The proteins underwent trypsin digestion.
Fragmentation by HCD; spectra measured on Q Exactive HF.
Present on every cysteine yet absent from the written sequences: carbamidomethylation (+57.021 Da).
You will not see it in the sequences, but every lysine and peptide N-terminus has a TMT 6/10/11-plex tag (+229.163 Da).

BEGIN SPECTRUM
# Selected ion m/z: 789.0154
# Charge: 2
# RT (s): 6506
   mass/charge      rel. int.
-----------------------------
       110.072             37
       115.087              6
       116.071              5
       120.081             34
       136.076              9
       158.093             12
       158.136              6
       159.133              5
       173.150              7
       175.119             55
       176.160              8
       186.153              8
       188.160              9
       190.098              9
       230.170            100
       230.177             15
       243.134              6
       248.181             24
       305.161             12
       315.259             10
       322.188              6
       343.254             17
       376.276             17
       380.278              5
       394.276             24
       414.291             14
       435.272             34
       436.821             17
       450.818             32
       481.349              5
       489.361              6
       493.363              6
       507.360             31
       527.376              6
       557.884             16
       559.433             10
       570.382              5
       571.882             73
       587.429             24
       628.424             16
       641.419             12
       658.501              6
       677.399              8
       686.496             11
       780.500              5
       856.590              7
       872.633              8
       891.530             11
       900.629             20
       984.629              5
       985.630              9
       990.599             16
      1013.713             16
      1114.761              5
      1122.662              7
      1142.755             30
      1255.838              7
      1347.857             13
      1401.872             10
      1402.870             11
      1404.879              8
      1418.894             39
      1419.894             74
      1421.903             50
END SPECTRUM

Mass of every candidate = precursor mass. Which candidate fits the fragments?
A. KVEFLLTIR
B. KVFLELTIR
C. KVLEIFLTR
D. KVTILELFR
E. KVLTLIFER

KVTILELFR, labeled D.

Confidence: secure, 99%
Matched peaks: Imm-F = 120.081, y1-NH3 = 158.093, y1 = 175.119, cleaved tag = 230.170, internal LE = 243.134, y2-NH3 = 305.161, y2 = 322.188, y3 = 435.272, b4++ = 450.818, b5++ = 507.360, a1 = 559.433, b6++ = 571.882, b1 = 587.429, b7++ = 628.424, a2 = 658.501, y5 = 677.399, b2 = 686.496, prec-NH3++ = 780.500, a4 = 872.633, y7 = 891.530, b4 = 900.629, y8 = 990.599, b5 = 1013.713, a6 = 1114.761, b6 = 1142.755, b7 = 1255.838